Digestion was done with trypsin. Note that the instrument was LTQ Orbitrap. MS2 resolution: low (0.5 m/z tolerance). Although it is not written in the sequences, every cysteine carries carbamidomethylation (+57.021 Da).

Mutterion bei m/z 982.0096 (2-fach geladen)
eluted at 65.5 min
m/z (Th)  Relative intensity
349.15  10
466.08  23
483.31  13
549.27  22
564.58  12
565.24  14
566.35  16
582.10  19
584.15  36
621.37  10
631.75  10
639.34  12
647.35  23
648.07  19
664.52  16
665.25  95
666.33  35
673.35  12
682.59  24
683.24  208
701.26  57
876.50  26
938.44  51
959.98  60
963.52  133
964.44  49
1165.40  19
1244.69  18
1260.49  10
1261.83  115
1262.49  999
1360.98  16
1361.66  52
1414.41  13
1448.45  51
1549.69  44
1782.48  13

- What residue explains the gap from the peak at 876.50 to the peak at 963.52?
  With a residue mass of 87.03, serine (S) matches the gap of 87.02.

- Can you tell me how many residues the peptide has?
  Length: 20 residues.

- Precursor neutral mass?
  First m/z − 1.00728, then × 2: 1962.005 Da.

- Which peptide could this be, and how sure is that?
  GTGVVTSVPSDSPDDLAALR(+6)
Assignment confidence: 0.99
Competing matches: none found

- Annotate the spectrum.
  549.27: y5, 584.15: b7-H2O, 647.35: y6-NH3, 683.24: b8-H2O, 701.26: b8, 876.50: y8, 963.52: y9, 964.44: y9 isotope, 1262.49: y12, 1361.66: y13, 1448.45: y14, 1549.69: y15

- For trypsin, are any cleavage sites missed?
  No.